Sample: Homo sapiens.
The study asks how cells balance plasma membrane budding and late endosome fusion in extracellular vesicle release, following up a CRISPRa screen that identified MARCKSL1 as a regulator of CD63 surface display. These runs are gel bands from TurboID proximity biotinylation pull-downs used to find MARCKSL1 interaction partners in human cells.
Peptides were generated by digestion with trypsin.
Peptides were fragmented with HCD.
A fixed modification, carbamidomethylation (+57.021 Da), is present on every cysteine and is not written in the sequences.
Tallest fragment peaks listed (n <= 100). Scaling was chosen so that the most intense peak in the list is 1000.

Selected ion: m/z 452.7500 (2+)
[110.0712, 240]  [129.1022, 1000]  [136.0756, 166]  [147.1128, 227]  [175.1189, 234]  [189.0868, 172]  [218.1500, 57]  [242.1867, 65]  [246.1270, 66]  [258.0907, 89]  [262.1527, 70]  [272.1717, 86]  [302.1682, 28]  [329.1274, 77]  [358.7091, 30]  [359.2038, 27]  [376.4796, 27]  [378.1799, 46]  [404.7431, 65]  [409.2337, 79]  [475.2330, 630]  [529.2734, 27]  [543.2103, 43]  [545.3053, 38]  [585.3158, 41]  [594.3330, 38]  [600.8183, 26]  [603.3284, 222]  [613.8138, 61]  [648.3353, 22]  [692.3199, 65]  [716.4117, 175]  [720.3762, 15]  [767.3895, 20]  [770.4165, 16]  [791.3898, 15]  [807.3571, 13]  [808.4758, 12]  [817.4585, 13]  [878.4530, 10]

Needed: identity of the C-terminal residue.
The residue is lysine (K).

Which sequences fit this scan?
STLKPCAK - 99%

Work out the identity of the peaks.
129.1022 is y1-18; 475.2330 is y4; 147.1128 is y1; 603.3284 is y5; 716.4117 is y6; 189.0868 is b2; 409.2337 is y7^2+; 329.1274 is int(PCA); 218.1500 is y2; 378.1799 is y3; 358.7091 is y6^2+; 302.1682 is b3; 817.4585 is y7

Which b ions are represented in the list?
b2 and b3.